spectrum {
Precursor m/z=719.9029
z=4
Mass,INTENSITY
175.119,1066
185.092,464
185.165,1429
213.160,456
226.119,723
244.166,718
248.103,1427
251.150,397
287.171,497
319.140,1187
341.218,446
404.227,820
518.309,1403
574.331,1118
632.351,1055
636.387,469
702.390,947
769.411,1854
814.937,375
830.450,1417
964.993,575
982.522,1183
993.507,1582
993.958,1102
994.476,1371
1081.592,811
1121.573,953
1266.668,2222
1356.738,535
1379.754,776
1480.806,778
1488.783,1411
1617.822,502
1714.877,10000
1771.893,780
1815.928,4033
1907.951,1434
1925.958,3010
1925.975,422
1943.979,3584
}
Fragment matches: 175.12 -> y1; 518.31 -> y4; 632.35 -> y5; 769.41 -> y6; 982.52 -> y8; 1081.59 -> y9; 1266.67 -> y11; 1379.75 -> y12; 1480.81 -> y13; 287.17 -> b2; 636.39 -> b5; 404.23 -> y3-NH3
Ranking: {"TK(cam)LHVKPSISTFTLGQVNVHNPFVR": "doubtful, 35%", "(cam)-TKLHVKPSISTFTLGQVNVHNPFVR": "doubtful, 25%", "TKLH(cam)VKPSISTFTLGQVNVHNPFVR": "doubtful, 10%"}
Localization is not certain.
Observed mass: 2875.582 Da

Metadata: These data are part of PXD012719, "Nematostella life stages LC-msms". In terms of species, the sample is from Nematostella vectensis. The sample was digested using trypsin. MS instrument: Q Exactive. Fragments with a clear isotope pattern were recalculated as singly charged ions.